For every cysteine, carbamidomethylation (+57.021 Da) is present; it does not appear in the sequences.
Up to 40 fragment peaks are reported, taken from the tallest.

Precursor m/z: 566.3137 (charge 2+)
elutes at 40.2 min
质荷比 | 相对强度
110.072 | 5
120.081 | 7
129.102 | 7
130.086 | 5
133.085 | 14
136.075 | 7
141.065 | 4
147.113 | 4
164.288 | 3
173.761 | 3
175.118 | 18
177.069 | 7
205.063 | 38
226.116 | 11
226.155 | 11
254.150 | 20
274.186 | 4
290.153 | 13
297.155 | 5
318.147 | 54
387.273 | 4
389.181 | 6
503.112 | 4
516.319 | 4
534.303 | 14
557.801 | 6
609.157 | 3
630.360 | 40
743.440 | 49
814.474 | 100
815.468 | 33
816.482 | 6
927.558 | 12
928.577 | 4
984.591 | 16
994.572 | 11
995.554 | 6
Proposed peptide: M(ox)GLAINELVR - very high
Mods: oxidation on M1
Molecular formula: C48H86N14O15S
Monoisotopic mass: 1130.6118 Da
Precursor error: +0.9 ppm
Share of listed intensity explained: 71%
Bonds covered: 9 of 9
Protein: Urocanate hydratase (hutU, P25503)
Residues: 417-426
Taxon: Bacillus subtilis
Measured neutral mass: 1130.613 Da
Residues the ladder does not order: none
Fragment ions:
ion	m/z
y1	175.118
y2	274.186
y3	387.273
y4	516.319
y5	630.360
y6	743.440
y7	814.474
y8	927.558
y9	984.591
b2	205.063
b3	318.147
b4	389.181
b2-CH4SO	141.065
b3-CH4SO	254.150
a2	177.069
a3	290.153
prec-NH3²⁺	557.801

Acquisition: In terms of species, the sample is from Bacillus subtilis. Experimental condition: strain: NCIB3610. The protein sample was treated with trypsin for digestion. Data were collected on Q Exactive.